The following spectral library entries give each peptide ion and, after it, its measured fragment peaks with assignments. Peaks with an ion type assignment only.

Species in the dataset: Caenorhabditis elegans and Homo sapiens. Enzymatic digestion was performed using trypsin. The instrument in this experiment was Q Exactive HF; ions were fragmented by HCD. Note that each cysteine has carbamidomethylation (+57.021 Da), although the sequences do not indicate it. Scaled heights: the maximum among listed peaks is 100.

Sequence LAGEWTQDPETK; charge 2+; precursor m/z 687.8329
101.0715 18 Imm-Q
102.0556 14 Imm-E
129.0659 9 int AG
129.1026 26 y1-H2O
130.0866 18 y1-NH3
147.1131 43 y1
157.1338 58 a2
159.0763 9 int GE-CO
159.0916 31 Imm-W
185.1287 51 b2
187.0713 15 int GE
227.1020 7 int PE
242.1499 28 b3
244.0924 7 int QD
248.1608 43 y2
258.1080 18 int AGE
328.1498 8 int PET
343.1973 11 a4
371.1902 12 b4
456.2446 7 y4-H2O
474.2577 100 y4
589.2844 17 y5
717.3405 11 y6
818.3882 39 y7
1004.4716 29 y8
1190.5359 22 y10
1261.5576 8 y11
Certainty: 99%